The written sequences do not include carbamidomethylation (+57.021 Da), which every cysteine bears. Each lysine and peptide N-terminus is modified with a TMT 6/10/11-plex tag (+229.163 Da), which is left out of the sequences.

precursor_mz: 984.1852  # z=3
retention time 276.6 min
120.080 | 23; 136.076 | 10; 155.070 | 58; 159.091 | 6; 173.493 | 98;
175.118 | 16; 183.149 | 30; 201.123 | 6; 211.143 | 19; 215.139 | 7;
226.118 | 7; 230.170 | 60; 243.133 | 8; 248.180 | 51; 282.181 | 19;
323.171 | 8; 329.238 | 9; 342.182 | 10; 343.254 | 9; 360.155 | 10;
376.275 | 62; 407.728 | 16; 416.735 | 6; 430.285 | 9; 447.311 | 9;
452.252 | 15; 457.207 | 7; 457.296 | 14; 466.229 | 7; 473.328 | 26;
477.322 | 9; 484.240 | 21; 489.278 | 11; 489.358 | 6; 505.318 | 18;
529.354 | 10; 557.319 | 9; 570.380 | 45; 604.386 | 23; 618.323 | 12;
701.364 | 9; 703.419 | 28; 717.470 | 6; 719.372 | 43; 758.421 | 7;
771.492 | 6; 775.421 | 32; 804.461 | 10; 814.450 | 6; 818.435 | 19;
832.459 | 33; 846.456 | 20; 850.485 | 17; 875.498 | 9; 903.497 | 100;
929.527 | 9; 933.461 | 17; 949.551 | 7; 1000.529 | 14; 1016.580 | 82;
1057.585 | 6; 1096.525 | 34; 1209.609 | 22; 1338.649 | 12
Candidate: GTETTLALPIASDLELYDVTENSLR
Confidence: good, 95%
Mods: only the fixed ones
Molecular formula: C126[13C]4H213N30[15N]O46
Precursor neutral mass: 2949.534 Da
Residues the ladder does not order: G1-T4, P9-L14, V19-E21, N22-L24
Ion assignments: 903.50 is b7, 1016.58 is b8, 230.17 is cleaved tag, 719.37 is b5, 1096.53 is y9, 832.46 is b6, 1209.61 is y10, 484.24 is internal PIASD, 282.18 is internal ALP, 818.44 is y7, 933.46 is y8, 175.12 is y1, 1338.65 is y11, 618.32 is b4, 489.28 is y4, 804.46 is a6, 136.08 is imm Y, 701.36 is b5-H2O, 875.50 is a7, 814.45 is b6-H2O
Apparently also in the isolation window: NIIPFDQMTIEDLNEVFPETK [z=3] - 376.28 is y1, 457.30 is b2, 477.32 is y2, 570.38 is b3, 703.42 is y4, 850.49 is y5, 929.53 is b6, 949.55 is y6, 1057.59 is b7

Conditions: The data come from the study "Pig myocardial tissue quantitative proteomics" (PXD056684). The sample was taken from Sus scrofa domesticus. The sample: strain: Large White; material: myocardial tissue. Enzymatic digestion was performed using trypsin. Fragmentation by HCD; spectra measured on Orbitrap Fusion.